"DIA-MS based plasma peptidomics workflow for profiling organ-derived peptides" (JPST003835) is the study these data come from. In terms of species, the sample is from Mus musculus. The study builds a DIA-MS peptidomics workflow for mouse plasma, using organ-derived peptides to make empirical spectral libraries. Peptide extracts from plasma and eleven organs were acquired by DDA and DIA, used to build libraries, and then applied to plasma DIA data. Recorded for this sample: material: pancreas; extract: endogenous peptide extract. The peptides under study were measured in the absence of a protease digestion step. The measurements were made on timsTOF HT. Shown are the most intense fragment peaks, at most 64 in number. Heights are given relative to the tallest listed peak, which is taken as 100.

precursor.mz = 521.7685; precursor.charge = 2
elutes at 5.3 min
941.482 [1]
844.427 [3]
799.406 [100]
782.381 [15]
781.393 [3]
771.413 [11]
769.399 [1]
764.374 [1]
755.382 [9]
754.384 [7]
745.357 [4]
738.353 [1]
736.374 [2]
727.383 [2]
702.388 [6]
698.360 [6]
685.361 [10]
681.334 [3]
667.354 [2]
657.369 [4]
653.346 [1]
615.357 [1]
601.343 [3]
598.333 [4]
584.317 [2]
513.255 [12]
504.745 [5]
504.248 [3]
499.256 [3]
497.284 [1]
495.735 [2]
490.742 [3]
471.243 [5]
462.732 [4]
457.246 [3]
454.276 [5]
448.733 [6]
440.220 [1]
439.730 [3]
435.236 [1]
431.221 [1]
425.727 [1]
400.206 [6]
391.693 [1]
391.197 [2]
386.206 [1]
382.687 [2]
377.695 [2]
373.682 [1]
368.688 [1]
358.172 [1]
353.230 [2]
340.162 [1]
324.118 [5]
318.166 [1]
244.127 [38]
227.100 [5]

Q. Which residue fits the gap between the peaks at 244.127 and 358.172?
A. The distance between the peaks is 114.045, which fits the residue mass of asparagine (N), 114.043.

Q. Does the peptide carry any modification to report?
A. No.

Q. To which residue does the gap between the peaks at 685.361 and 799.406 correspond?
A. Observed difference: 114.045. Matching residue: asparagine (N). Residue mass: 114.043.

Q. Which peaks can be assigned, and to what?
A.
227.10,y2-NH3
244.13,y2
340.16,y3-H2O
353.23,int(PVR)
358.17,y3
391.20,b8-H2O++
391.69,b8-NH3++
400.21,b8++
439.73,b9-H2O++
440.22,b9-NH3++
448.73,b9++
454.28,b4
462.73,y9-NH3++
471.24,y9++
497.28,int(PVRSG)
513.26,parent-NH3++
584.32,int(PVRSGS)
598.33,b6
657.37,a7
667.35,b7-H2O
685.36,b7
745.36,y7
771.41,a8
781.39,b8-H2O
782.38,b8-NH3
799.41,b8
844.43,y8
941.48,y9

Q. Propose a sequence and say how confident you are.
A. TPVRSGSNPQ, probability 99%